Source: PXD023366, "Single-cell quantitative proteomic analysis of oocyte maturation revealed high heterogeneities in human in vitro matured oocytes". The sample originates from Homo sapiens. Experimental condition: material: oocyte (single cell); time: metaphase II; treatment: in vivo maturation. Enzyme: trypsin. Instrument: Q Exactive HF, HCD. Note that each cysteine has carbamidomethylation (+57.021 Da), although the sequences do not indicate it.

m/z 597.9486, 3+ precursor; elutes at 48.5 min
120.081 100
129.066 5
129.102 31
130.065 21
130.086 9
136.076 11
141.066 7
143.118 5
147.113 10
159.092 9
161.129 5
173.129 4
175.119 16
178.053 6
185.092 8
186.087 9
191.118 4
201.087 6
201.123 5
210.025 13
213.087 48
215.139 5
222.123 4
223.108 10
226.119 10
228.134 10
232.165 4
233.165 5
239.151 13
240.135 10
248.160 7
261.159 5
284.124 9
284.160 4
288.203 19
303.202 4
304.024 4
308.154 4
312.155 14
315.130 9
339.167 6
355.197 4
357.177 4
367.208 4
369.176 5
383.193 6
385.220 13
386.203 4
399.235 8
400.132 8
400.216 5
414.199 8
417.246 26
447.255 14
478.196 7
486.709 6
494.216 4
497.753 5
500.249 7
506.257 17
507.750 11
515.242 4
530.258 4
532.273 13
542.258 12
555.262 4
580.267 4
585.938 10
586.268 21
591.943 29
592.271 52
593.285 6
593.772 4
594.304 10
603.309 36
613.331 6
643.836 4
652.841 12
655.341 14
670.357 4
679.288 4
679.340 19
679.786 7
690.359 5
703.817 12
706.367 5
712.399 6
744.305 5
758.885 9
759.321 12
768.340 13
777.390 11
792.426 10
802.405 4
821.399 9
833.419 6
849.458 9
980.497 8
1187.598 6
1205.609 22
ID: QKEGYGDALLFDELR plus a potassium ion in place of a proton (+37.956 Da), site not determined, fairly confident, 90%
Source protein: Inactive protein-arginine deiminase type-6 (PADI6, Q6TGC4)
Location: 518-532
Precursor neutral mass: 1790.824 Da
Labelled peaks: 175.119 [y_1] | 288.203 [y_2] | 417.246 [y_3] | 532.273 [y_4] | 679.340 [y_5] | 792.426 [y_6] | 703.817 [y_12^2] | 768.340 [y_13^2] | 555.262 [y_14^3] | 386.203 [b_3] | 399.235 [y_3-H2O] | 400.216 [y_3-NH3] | 515.242 [y_4-NH3] | 239.151 [b_2-H2O] | 240.135 [b_2-NH3] | 120.081 [b_2-H2O^2] | 369.176 [b_3-NH3] | 185.092 [b_3-NH3^2] | 679.288 [b_12-H2O^2] | 679.786 [b_12-NH3^2] | 744.305 [b_13-NH3^2] | 591.943 [precursor-H2O^3] | 592.271 [precursor-NH3^3] | 136.076 [Imm-Y]